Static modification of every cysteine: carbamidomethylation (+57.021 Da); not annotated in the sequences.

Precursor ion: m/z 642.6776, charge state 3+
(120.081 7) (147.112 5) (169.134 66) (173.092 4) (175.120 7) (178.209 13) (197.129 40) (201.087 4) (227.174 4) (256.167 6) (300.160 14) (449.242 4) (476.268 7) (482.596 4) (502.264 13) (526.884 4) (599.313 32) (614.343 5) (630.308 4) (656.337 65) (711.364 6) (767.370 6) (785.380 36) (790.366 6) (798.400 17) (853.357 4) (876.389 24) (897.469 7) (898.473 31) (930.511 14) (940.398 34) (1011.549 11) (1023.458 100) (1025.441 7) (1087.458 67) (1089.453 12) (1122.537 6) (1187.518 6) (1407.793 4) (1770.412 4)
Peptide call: ATEASGLVSVLLEGPPNSGK
Reliability: 90%
Modifications: none
Molecular formula: C83H140N22O30
Mass error: +0.2 ppm
Bond coverage: 9 of 19
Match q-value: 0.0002
Precursor neutral mass: 1925.011 Da
Order not fixed by the main ion series: A1-T2, E3-L7, V8-V10, P16-G19
Peak identities: 656.337: y7; 785.380: y8; 599.313: y6; 898.473: y9; 798.400: b9-H2O; 300.160: y6++; 502.264: y5; 1011.549: y10; 897.469: b10-H2O; 767.370: y8-H2O; 711.364: b8-H2O; 147.112: y1; 173.092: b2; 630.308: b7

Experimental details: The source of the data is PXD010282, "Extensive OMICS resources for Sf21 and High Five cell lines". Species in the dataset: Spodoptera frugiperda and Trichoplusia ni. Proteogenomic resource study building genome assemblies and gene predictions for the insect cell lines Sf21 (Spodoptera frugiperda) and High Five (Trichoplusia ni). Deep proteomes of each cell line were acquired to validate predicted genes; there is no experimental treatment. The sample: strain: High Five; material: cells; extract: tryptic peptides, high pH reversed-phase prefractionated; method: MaxQuant Andromeda peak list, HCD FTMS. Proteins were proteolysed with trypsin. Where isotope peaks gave a fragment's charge, it was converted to its singly charged m/z.